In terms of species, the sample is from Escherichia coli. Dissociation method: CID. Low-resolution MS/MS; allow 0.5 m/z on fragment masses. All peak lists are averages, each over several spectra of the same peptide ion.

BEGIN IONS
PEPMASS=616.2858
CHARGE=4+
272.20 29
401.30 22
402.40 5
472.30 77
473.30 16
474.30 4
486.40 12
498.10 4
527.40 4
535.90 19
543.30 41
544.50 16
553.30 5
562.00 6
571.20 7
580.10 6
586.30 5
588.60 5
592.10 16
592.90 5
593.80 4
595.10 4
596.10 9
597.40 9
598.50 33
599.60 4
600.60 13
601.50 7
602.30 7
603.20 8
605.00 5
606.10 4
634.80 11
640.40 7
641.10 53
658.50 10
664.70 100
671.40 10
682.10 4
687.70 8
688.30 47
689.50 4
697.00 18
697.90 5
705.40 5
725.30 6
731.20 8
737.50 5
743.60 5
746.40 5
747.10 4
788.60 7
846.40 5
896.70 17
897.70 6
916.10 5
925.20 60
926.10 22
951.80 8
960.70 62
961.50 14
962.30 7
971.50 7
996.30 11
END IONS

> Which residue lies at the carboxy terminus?
Arginine, R.

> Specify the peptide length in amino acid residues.
The peptide is 22 residues long.

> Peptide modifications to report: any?
Yes, the peptide is modified: oxidation on M10.

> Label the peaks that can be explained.
* 272.20 = y2
* 401.30 = y3
* 402.40 = y3 M+1
* 472.30 = y4
* 473.30 = y4 M+1
* 486.40 = b8++
* 535.90 = b9++
* 543.30 = y5
* 597.40 = y6-NH3
* 641.10 = b17+++
* 664.70 = b18+++
* 671.40 = y7
* 697.00 = y13++
* 731.20 = b20+++
* 746.40 = y14++
* 896.70 = b15++
* 925.20 = b16++
* 960.70 = b17++
* 971.50 = b8
* 996.30 = b18++

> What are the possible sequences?
RENELEEAVM[Oxidation]SDRDTGAAAEPR, probability 99%

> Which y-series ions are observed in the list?
y2, y3, y4, y5, y7, y13 and y14.

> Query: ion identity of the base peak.
The peak at m/z 664.70 is b18+++: the first 18 residues (RENELEEAVMSDRDTGAA), charge 3+.

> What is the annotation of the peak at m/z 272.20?
The ion y2 accounts for m/z 272.20: the last 2 residues (PR), charge 1+.